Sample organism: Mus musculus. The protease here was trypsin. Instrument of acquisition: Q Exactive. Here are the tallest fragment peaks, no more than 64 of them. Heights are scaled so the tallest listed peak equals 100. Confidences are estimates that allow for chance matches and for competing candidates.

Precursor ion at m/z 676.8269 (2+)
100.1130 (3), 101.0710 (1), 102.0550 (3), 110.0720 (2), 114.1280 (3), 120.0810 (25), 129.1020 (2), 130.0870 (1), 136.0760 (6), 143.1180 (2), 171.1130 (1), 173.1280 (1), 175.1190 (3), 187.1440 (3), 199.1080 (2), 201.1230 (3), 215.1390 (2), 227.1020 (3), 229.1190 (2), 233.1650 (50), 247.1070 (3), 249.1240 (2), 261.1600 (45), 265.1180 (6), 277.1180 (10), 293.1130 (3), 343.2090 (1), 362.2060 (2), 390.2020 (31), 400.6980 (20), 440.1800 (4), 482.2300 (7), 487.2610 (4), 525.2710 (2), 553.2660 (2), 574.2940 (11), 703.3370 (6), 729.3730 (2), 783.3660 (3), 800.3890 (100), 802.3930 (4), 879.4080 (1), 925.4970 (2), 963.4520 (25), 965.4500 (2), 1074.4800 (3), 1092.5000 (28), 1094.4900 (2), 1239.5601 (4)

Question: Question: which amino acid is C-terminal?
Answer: R (arginine).

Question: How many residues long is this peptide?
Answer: The peptide is 12 residues long.

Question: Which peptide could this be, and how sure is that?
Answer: LFEYPESSGPAR (0.99)

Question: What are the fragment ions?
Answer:
y1 175.1190
y3 343.2090
y5 487.2610
y6 574.2940
y7 703.3370
y8 800.3890
y8++ 400.6980
y9 963.4520
y9++ 482.2300
y10 1092.5000
y11 1239.5601
b2 261.1600
b3 390.2020
b4 553.2660
y8-NH3 783.3660
y10-H2O 1074.4800
a2 233.1650
a3 362.2060
a4 525.2710
int PE-CO 199.1080
int PE 227.1020
int FE-CO 249.1240
int EY-CO 265.1180
int FE 277.1180
int EY 293.1130
int FEY 440.1800
immonium E 102.0550
immonium F 120.0810
immonium Y 136.0760

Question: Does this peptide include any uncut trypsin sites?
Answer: No missed sites.